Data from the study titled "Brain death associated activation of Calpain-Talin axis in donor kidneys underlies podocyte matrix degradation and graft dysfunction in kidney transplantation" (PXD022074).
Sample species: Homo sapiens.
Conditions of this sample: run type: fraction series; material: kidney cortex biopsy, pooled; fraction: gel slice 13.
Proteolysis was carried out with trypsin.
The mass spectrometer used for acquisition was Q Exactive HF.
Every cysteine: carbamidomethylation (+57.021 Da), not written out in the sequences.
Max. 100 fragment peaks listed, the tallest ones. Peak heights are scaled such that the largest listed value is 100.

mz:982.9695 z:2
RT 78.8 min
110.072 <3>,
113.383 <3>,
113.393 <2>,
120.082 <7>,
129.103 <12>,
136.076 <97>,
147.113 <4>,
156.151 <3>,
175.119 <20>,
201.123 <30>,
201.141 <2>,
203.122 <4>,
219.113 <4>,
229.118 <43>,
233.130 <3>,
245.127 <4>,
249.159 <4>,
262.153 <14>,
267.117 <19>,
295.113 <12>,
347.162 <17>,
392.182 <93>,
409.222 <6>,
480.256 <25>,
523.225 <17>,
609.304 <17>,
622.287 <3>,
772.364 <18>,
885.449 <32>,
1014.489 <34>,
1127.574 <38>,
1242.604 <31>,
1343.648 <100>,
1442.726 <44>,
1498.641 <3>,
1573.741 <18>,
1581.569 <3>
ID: DLYMVTDLELYEAFSR
Estimated confidence: 99%
Elemental formula: C89H133N19O29S
Calculated monoisotopic mass: 1963.9237 Da
Explained intensity: 92%
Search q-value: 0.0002
Protein: Dihydropyrimidinase (DPYS, Q14117)
Residues: 166-181
Order taken from the database: D1-L2
Annotation: 120.082 (immonium F), 136.076 (immonium Y), 175.119 (y1), 201.123 (a2), 219.113 (int(AF)), 229.118 (b2), 245.127 (y2-17), 262.153 (y2), 267.117 (int(YM-28)), 295.113 (int(YM)), 392.182 (b3), 409.222 (y3), 480.256 (y4), 523.225 (b4), 609.304 (y5), 622.287 (b5), 772.364 (y6), 885.449 (y7), 1014.489 (y8), 1127.574 (y9), 1242.604 (y10), 1343.648 (y11), 1442.726 (y12), 1573.741 (y13)